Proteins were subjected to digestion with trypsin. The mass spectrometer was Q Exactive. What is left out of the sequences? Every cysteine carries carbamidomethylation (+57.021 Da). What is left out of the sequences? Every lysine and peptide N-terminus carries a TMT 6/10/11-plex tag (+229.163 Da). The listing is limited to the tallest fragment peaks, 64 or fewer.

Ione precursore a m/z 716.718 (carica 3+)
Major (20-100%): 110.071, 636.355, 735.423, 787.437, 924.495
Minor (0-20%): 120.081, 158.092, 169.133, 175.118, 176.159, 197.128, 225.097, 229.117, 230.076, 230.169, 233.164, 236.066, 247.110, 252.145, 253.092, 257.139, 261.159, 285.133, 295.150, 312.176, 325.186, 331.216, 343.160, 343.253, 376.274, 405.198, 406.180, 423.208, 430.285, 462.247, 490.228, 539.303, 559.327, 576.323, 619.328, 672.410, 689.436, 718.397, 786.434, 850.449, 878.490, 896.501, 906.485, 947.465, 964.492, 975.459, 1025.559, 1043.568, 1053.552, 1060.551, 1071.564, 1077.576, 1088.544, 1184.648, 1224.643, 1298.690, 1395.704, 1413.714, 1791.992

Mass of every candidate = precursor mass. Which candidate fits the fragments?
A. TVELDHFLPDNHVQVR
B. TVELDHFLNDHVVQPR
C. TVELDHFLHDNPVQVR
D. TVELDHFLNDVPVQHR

The answer is D, TVELDHFLNDVPVQHR.

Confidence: 99%
Interpreted peaks:
- 110.071: immonium H
- 120.081: immonium F
- 158.092: y1-NH3
- 169.133: internal VP-CO
- 175.118: y1
- 197.128: internal VP
- 225.097: internal DH-CO
- 229.117: internal VE
- 230.076: internal ND
- 230.169: intact tag
- 233.164: internal FL-CO
- 253.092: internal DH
- 257.139: internal HF-CO
- 261.159: internal FL
- 285.133: internal HF
- 295.150: y2-NH3
- 312.176: y2
- 325.186: internal PVQ
- 331.216: b1
- 343.160: internal LND
- 423.208: y3-NH3
- 430.285: b2
- 462.247: internal PVQH
- 490.228: internal FLND
- 539.303: y4
- 559.327: b3
- 619.328: y5-NH3
- 636.355: y5
- 672.410: b4
- 718.397: y6-NH3
- 735.423: y6
- 787.437: b5
- 850.449: y7
- 896.501: a6
- 906.485: b6-H2O
- 924.495: b6
- 947.465: y8-NH3
- 964.492: y8
- 1043.568: a7
- 1053.552: b7-H2O
- 1060.551: y9-NH3
- 1071.564: b7
- 1077.576: y9
- 1184.648: b8
- 1224.643: y10
- 1298.690: b9
- 1395.704: b10-H2O
- 1413.714: b10